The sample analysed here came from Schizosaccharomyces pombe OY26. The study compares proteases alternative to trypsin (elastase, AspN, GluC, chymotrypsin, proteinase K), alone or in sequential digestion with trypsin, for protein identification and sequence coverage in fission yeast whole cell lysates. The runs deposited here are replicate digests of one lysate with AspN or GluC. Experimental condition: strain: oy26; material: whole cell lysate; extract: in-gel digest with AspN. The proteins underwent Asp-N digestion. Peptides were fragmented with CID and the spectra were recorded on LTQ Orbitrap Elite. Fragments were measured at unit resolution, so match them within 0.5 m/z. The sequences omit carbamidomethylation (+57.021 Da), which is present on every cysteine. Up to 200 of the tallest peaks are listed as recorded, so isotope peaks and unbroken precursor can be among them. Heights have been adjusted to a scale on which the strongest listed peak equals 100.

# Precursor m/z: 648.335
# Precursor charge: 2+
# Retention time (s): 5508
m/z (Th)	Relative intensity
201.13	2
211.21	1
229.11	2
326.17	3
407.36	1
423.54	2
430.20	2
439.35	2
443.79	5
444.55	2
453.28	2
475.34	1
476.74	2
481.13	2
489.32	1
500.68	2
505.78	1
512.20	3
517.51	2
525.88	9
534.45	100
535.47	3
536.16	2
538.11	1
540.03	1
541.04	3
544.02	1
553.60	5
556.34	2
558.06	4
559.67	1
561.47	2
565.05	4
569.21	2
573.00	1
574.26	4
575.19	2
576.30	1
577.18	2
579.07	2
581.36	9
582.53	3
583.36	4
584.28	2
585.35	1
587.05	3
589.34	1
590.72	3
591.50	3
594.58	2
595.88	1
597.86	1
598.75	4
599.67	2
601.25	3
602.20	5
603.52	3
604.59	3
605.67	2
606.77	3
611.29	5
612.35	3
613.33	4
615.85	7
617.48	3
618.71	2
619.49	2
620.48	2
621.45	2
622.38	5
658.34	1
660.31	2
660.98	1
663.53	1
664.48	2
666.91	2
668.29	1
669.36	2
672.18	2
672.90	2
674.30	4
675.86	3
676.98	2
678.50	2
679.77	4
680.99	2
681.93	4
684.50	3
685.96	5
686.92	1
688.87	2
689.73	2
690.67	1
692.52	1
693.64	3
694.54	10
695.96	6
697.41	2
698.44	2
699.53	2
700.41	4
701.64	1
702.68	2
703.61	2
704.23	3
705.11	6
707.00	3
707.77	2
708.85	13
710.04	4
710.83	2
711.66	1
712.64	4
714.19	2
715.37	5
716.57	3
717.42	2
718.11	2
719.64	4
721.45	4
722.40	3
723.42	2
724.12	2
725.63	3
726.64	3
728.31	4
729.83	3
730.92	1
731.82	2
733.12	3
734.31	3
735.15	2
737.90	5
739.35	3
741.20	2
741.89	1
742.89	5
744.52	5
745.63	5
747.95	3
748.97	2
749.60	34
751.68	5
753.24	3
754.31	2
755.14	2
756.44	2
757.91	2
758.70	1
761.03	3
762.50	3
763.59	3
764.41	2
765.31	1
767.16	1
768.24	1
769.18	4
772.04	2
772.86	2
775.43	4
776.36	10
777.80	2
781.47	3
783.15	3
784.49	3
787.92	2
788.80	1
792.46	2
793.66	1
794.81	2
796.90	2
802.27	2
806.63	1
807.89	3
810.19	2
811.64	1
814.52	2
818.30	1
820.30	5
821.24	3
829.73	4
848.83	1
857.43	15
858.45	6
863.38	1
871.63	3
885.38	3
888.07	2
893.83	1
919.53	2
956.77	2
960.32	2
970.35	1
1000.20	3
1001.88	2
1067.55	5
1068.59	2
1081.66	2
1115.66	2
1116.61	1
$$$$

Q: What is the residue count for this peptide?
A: The peptide has 10 residues.

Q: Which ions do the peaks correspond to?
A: 581.36 is y4 | 694.54 is y5 +L | 857.43 is y6 +Y | 1067.55 is y8 +PI | 534.45 is y8²⁺ | 326.17 is b3 +DLP | 715.37 is b6 +IYL | 697.41 is b6-H2O | 582.53 is y4+i | 858.45 is y6+i | 1068.59 is y8+i

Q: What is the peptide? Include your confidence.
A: DLPIYLRENY (prob. 99%)

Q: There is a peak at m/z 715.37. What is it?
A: Ion: b6. m/z: 715.37. Corresponds to the first 6 residues (DLPIYL), charge 1+.

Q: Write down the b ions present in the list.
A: b3 and b6.